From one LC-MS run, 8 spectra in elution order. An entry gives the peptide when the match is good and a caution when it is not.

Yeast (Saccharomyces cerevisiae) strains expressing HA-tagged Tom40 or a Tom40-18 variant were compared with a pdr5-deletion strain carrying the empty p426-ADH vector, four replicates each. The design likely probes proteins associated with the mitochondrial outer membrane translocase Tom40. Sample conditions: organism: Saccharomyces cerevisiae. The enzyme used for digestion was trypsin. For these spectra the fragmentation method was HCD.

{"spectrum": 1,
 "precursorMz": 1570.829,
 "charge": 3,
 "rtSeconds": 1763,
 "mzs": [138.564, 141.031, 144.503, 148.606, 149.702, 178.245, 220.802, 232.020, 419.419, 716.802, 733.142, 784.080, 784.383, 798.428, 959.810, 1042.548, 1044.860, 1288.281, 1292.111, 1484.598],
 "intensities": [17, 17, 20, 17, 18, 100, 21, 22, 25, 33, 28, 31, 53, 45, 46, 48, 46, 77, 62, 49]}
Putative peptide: not identified

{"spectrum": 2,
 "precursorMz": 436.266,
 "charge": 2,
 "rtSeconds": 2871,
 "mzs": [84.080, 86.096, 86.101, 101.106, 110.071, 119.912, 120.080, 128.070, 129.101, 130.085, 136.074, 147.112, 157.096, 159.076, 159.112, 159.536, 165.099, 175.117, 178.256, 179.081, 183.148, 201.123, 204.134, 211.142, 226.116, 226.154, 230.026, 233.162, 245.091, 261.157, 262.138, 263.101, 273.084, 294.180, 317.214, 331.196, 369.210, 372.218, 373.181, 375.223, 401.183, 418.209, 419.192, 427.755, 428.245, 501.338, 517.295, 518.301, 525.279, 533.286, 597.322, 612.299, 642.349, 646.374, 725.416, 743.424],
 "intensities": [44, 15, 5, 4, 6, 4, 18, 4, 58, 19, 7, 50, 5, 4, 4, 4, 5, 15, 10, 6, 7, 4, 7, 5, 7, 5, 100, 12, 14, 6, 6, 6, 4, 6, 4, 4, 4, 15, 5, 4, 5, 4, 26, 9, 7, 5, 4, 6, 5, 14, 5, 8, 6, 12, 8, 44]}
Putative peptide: KPISALDK (probable, 90%)
Peak identities:
* 84.080 = immonium K-NH3
* 86.096 = immonium L/I
* 101.106 = a1
* 129.101 = y1-H2O
* 130.085 = y1-NH3
* 147.112 = y1
* 226.154 = b2
* 262.138 = y2
* 369.210 = int(PISA)
* 372.218 = y7++
* 375.223 = y3
* 427.755 = prec-NH3++
* 428.245 = y4-H2O
* 533.286 = y5
* 597.322 = int(PISALD)
* 646.374 = y6
* 725.416 = b7
* 743.424 = y7

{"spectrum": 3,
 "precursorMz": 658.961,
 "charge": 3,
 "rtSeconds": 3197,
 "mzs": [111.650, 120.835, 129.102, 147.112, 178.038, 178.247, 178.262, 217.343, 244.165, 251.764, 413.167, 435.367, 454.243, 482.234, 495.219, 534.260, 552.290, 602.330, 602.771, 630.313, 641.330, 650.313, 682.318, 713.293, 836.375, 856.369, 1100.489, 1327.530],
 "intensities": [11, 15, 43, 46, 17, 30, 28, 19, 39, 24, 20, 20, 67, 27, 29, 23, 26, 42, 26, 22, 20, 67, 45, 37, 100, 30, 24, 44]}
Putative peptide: NKPNPPPGSDDC[+71.0371]YC[+71.0371]TPK (probable, 90%)
Peak identities:
* 129.102 = y1-H2O
* 147.112 = y1
* 244.165 = y2
* 454.243 = b4
* 534.260 = b5-NH3
* 682.318 = y5
* 856.369 = y6
* 1327.530 = y11

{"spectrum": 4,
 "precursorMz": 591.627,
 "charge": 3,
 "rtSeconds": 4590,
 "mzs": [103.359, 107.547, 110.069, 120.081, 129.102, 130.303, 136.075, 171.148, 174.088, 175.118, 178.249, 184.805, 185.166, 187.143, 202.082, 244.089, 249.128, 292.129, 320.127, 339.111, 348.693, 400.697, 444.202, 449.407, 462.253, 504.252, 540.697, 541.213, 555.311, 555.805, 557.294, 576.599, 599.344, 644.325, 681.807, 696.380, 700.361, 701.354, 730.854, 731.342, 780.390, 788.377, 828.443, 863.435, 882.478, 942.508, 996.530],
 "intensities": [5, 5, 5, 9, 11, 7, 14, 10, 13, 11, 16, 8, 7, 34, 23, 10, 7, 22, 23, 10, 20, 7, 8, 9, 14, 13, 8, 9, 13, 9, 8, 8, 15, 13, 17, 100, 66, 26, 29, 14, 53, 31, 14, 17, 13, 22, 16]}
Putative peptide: NSNNSFLNSVPHSVTR (probable, 90%)
Peak identities:
* 110.069 = immonium H
* 120.081 = immonium F
* 174.088 = a2
* 175.118 = y1
* 202.082 = b2
* 348.693 = y6++
* 555.311 = y10++
* 696.380 = y6
* 882.478 = y8
* 996.530 = y9

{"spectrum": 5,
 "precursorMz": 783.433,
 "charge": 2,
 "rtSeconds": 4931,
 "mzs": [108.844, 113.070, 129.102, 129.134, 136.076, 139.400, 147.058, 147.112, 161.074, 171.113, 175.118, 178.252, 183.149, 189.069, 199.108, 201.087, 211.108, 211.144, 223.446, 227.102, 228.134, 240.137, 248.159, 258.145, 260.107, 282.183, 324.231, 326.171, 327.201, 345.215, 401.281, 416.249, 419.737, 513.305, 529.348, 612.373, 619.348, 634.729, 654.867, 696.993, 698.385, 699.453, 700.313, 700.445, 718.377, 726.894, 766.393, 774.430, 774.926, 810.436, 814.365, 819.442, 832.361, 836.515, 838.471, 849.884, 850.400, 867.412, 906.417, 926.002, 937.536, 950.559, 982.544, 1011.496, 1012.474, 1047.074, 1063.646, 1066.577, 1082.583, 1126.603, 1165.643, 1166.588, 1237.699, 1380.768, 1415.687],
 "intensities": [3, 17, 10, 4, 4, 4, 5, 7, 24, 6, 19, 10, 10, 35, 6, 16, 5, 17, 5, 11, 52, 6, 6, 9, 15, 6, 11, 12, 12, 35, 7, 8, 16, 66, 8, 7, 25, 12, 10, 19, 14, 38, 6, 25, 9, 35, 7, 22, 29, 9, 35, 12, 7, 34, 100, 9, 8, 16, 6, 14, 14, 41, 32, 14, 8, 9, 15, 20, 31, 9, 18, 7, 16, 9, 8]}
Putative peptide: IGSAC[+71.0371]LNHGLQILR (probable, 90%)
Peak identities:
* 171.113 = b2
* 175.118 = y1
* 240.137 = b3-H2O
* 258.145 = b3
* 529.348 = y4
* 619.348 = y10++
* 654.867 = y11++
* 698.385 = y12++
* 699.453 = y6
* 718.377 = y13-NH3++
* 726.894 = y13++
* 774.430 = prec-H2O++
* 774.926 = prec-NH3++
* 836.515 = y7
* 850.400 = b8-NH3
* 867.412 = b8
* 906.417 = b9-H2O
* 950.559 = y8
* 1063.646 = y9
* 1237.699 = y10

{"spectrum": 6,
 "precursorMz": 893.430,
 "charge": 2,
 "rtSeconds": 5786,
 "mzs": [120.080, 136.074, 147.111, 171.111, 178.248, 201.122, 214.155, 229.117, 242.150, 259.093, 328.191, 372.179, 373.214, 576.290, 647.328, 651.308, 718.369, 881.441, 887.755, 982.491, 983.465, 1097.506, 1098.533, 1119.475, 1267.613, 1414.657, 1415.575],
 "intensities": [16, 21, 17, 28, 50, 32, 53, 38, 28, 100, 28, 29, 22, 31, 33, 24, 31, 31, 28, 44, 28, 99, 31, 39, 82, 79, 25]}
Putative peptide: EEIFGLDTYAAGSTSPK (secure, 99%)
Peak identities:
* 120.080 = immonium F
* 136.074 = immonium Y
* 147.111 = y1
* 171.111 = int(GL)
* 201.122 = int(LD-CO)
* 229.117 = int(LD)
* 259.093 = b2
* 372.179 = b3
* 576.290 = y6
* 647.328 = y7
* 718.369 = y8
* 881.441 = y9
* 982.491 = y10
* 1097.506 = y11
* 1267.613 = y13
* 1414.657 = y14

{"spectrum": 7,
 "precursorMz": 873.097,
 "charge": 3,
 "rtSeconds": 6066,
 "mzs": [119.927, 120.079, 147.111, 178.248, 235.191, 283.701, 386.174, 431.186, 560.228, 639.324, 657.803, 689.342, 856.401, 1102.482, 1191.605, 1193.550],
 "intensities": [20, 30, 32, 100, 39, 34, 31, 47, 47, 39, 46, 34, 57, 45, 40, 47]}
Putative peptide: no confident match

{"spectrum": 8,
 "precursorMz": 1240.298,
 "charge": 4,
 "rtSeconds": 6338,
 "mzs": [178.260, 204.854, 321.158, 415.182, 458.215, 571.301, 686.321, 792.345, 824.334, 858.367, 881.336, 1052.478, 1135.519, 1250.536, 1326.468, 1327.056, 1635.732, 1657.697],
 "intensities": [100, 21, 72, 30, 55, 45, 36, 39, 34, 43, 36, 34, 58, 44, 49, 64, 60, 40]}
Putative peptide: no reliable match